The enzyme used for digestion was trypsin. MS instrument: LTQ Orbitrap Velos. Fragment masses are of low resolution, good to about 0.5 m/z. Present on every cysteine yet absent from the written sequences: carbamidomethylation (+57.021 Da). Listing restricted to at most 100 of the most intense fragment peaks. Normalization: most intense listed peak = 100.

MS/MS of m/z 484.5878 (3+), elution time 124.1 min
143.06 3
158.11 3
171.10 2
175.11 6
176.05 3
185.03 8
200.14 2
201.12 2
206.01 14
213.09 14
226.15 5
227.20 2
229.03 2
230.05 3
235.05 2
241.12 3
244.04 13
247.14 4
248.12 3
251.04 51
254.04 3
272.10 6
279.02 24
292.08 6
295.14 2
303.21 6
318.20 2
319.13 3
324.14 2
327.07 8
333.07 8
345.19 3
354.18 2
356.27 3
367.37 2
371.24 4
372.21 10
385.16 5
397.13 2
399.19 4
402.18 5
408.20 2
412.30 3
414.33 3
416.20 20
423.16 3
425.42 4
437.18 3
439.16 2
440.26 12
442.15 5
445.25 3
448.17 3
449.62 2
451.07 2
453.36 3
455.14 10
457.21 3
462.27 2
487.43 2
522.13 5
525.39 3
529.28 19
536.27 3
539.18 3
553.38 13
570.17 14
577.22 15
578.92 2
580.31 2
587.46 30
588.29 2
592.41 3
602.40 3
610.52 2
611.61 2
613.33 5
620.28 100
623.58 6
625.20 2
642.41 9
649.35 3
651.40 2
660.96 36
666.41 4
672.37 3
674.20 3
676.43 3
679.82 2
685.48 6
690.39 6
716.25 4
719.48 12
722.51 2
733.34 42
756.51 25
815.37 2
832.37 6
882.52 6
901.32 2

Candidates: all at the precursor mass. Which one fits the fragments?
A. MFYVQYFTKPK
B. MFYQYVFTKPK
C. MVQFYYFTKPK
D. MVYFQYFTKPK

B: MFYQYVFTKPK.

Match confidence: near certain
Marked peaks: {"244.04": "y2", "372.21": "y3", "620.28": "y5", "719.48": "y6", "882.52": "y7", "587.46": "y9^2+", "660.96": "y10^2+", "279.02": "b2", "442.15": "b3", "570.17": "b4", "733.34": "b5", "832.37": "b6", "251.04": "a2"}